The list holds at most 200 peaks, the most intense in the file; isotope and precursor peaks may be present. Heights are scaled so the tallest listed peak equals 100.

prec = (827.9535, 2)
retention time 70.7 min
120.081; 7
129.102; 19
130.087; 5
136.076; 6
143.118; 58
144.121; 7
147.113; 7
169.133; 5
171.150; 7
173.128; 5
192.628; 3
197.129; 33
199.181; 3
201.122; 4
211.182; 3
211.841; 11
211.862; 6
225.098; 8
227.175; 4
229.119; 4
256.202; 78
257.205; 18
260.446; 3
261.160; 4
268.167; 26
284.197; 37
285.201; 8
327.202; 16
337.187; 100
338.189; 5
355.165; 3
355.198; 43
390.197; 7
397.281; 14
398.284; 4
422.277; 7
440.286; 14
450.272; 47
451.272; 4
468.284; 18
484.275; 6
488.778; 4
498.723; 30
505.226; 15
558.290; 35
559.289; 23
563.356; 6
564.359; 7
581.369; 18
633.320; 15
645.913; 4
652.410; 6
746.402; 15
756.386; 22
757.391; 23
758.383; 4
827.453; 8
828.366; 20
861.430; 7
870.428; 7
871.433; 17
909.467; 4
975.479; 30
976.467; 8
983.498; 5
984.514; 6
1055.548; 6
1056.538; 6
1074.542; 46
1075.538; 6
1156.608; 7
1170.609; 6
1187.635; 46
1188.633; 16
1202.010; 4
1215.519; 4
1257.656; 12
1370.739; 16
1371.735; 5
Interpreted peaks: 147.11: y1, 261.16: y2, 390.20: y3, 505.23: y4, 633.32: y5, 746.40: y6, 861.43: y7, 975.48: y8, 1074.54: y9, 1187.64: y10, 197.13: b2, 268.17: b3, 355.20: b4, 468.28: b5, 581.37: b6, 129.10: y1-H2O, 130.09: y1-NH3, 1056.54: y9-H2O, 1170.61: y10-NH3, 1370.74: y12-NH3, 337.19: b4-H2O, 450.27: b5-H2O, 563.36: b6-H2O, 169.13: a2, 327.20: a4, 440.29: a5, 173.13: SI-CO internal, 199.18: II-CO internal, 201.12: SI internal, 227.18: II internal, 229.12: DI internal, 338.19: b4-H2O iso1, 451.27: b5-H2O iso1, 1075.54: y9 iso1, 1188.63: y10 iso1, 1371.74: y12-NH3 iso1
Best hit: (+26)-LGASIIVNDIKDENK
How sure: good, 90%
Intensity explained: 53% | Bond coverage: 13 of 14 | Protein: UDP-N-acetylmuramoylalanine--D-glutamate ligase (murD, Q182Y7) | Protein positions: 27-41 | Organism: Clostridioides difficile | Observed mass: 1653.892 Da

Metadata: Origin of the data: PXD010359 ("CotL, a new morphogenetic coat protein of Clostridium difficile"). The sample was taken from Clostridioides difficile 630. Conditions of this sample: strain: 630; material: spores; extract: total spore proteins, urea 8 M. The digesting enzyme was trypsin. Acquisition details: instrument Q Exactive HF, fragmentation HCD.